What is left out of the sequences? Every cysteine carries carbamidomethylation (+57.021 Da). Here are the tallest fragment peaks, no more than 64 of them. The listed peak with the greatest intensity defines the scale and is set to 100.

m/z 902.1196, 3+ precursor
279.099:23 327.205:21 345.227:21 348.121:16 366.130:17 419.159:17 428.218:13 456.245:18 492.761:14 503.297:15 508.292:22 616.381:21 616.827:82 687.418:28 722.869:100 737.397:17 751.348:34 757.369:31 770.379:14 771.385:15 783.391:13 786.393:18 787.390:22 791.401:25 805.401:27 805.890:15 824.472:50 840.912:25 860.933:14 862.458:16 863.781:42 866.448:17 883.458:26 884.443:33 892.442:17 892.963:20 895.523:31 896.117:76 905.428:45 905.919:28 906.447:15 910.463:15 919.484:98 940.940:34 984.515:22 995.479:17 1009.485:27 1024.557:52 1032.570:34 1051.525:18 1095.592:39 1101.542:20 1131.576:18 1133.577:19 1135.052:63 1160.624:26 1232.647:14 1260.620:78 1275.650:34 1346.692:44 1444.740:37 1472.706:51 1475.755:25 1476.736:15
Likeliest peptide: DRDGLTQVVFEPDHAEAHALAGSLR [99%]
Modified residues: none
Formula: C116H182N36O39
Calculated mass: 2703.3365 Da
Cleavages seen: 13 of 24
Residues whose order the peaks leave open: R2-V8, P12-D13, A21-R25
Assigned peaks: y5 (503.297), y6 (616.381), y7 (687.418), y8 (824.472), y9 (895.523), y10 (1024.557), y11 (1095.592), y12 (1232.647), y12++ (616.827), y14 (1444.740), y14++ (722.869), y15++ (787.390), y16++ (860.933), y17++ (910.463), y24+++ (863.781), b9 (984.515), b9++ (492.761), b10 (1131.576), b11 (1260.620), b13 (1472.706), b15++ (840.912), b16++ (905.428), b17++ (940.940), b18++ (1009.485), b20++ (1101.542), p-H2O+++ (896.117), internal QVV (327.205)

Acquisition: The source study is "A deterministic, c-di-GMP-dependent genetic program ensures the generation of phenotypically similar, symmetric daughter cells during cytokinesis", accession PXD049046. The biological source of the sample is Myxococcus xanthus. Sample conditions: material: cells; treatment: biotin 100 µM and cephalexin 35 µg/ml; time: 4 h; medium: 1% CTT liquid medium; extract: streptavidin enrichment of biotinylated proteins, on-bead tryptic digest. Protease: trypsin. The fragmentation method was HCD, and the measurements were made on Orbitrap Exploris 480.